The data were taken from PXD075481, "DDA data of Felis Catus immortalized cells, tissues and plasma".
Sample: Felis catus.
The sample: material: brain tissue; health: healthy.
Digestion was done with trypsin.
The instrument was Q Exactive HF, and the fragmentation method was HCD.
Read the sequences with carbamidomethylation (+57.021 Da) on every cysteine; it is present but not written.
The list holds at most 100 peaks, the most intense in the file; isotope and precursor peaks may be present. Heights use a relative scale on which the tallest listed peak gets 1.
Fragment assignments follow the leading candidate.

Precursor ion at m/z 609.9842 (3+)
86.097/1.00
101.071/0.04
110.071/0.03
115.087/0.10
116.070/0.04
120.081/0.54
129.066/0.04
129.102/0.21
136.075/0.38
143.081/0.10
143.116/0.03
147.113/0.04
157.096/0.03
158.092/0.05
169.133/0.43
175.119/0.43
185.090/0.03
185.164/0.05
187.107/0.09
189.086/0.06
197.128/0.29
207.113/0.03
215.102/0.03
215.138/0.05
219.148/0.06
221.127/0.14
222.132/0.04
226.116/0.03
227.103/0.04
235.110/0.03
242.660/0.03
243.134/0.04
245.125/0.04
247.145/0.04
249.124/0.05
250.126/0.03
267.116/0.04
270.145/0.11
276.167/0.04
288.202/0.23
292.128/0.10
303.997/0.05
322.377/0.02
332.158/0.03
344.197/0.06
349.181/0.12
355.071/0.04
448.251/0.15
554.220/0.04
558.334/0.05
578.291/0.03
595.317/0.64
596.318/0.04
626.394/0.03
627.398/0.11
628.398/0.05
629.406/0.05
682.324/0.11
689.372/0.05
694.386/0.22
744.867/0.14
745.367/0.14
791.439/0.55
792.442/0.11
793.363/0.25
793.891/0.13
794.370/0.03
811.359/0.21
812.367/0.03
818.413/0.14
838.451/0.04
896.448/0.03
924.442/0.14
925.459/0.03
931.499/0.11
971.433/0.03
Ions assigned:
175.119  y(1) +R
349.181  y(3) +SS
448.251  y(4) +V
595.317  y(5) +F
694.386  y(6) +V
791.439  y(7) +P
129.066  b(2) +AG
292.128  b(3) +Y
554.220  b(5) +FD
682.324  b(6) +K
811.359  b(7) +E
924.442  b(8) +I
158.092  y(1)-NH3
245.125  y(2)-NH3
332.158  y(3)-NH3
578.291  y(5)-NH3
101.071  a(2)
896.448  a(8)
169.133  int. PV-CO
187.107  int. VS
197.128  int. PV
215.138  int. EI-CO
219.148  int. VF-CO
243.134  int. EI
247.145  int. VF
344.197  int. PVF
86.097  imm L/I
120.081  imm F
136.075  imm Y
596.318  y(5) M+1
792.442  y(7) M+1
812.367  b(7) M+1
Proposed sequence: AGYFDKEIIPVFVSSR (confidence 90%)
Matched intensity: 66% | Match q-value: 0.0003 | Stretches of unproven order: A1-G2, F4-D5